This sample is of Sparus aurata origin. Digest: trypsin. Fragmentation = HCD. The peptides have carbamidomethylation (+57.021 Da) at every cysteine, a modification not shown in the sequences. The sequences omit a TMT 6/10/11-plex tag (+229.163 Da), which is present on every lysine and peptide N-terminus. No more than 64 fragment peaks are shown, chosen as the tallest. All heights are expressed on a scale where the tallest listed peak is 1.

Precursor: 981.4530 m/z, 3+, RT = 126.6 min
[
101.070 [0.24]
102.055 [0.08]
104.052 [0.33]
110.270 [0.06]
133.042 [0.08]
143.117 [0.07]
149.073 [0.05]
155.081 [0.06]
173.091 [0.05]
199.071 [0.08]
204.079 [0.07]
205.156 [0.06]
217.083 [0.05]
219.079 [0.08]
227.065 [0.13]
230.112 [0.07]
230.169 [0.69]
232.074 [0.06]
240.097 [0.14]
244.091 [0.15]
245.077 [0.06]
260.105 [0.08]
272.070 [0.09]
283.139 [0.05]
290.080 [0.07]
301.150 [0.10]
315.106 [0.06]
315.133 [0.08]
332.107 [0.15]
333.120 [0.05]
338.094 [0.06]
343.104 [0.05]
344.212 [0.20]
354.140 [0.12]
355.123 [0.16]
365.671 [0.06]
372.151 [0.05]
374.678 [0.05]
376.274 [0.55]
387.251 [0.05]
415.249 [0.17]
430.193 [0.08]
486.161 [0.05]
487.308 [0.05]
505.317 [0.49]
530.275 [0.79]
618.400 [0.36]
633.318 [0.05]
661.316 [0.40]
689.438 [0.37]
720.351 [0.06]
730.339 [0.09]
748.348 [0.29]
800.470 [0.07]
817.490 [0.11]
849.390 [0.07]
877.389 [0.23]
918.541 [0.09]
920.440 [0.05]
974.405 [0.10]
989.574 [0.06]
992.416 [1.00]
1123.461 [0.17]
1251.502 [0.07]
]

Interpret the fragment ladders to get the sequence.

The 3+ precursor at m/z 981.4530 corresponds to a neutral mass of 2941.337 Da.

The y-ion series, read from the C-terminus, with a start of 19.018 (water plus a proton):
y1 376.274: +357.256 = K(+229.16)
y2 505.317: +129.043 = E
y3 618.400: +113.083 = L/I
y4 689.438: +71.038 = A
y5 817.490: +128.052 = Q
y6 918.541: +101.051 = T
y7 989.574: +71.033 = A
Delta mass, final y ion to intact peptide (MH+): 1952.77 = a gap of unknown composition

In the b series, reading runs from the N-terminus and begins at a proton (1.007):
b1 344.212: +343.205 = N with the terminal +229.16
b2 415.249: +71.037 = A
b3 530.275: +115.026 = D
b4 661.316: +131.041 = M
b5 748.348: +87.032 = S
b6 877.389: +129.041 = E
b7 992.416: +115.027 = D
b8 1123.461: +131.045 = M

From b 1123.461, y 989.574 and the neutral mass: 830.32 = a gap of unknown composition

So far the sequence reads NADMSEDM[830.32 Da]ATQALEK, with masses in place of the unread parts. L = Leu or Ile.

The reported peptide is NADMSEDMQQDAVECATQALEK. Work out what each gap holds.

830.32: QQDAVEC[Carbamidomethyl], 830.323 by calculation
Calculated mass 2941.351 Da; observed 2941.337 Da.

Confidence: 0.99
Peaks accounted for: 376.274 [y(1)], 505.317 [y(2)], 618.400 [y(3)], 689.438 [y(4)], 817.490 [y(5)], 918.541 [y(6)], 989.574 [y(7)], 344.212 [b(1)], 415.249 [b(2)], 530.275 [b(3)], 661.316 [b(4)], 748.348 [b(5)], 877.389 [b(6)], 992.416 [b(7)], 1123.461 [b(8)], 487.308 [y(2)-H2O], 800.470 [y(5)-NH3], 730.339 [b(5)-H2O], 974.405 [b(7)-H2O], 387.251 [a(2)], 633.318 [a(4)], 720.351 [a(5)], 849.390 [a(6)], 155.081 [internal AT-H2O], 173.091 [internal AT], 199.071 [internal SE-H2O], 204.079 [internal CA-CO], 217.083 [internal SE], 219.079 [internal MS], 227.065 [internal ED-H2O], 230.112 [internal TQ], 232.074 [internal CA], 244.091 [internal QD], 245.077 [internal ED], 260.105 [internal MQ], 272.070 [internal EC-H2O], 283.139 [internal ATQ-H2O], 290.080 [internal EC], 301.150 [internal ATQ], 315.106 [internal CAT-H2O], 315.133 [internal QDA], 332.107 [internal SED], 333.120 [internal CAT], 372.151 [internal QQD], 101.070 [immonium Q], 102.055 [immonium E], 104.052 [immonium M], 133.042 [immonium C(cam)], 230.169 [whole tag]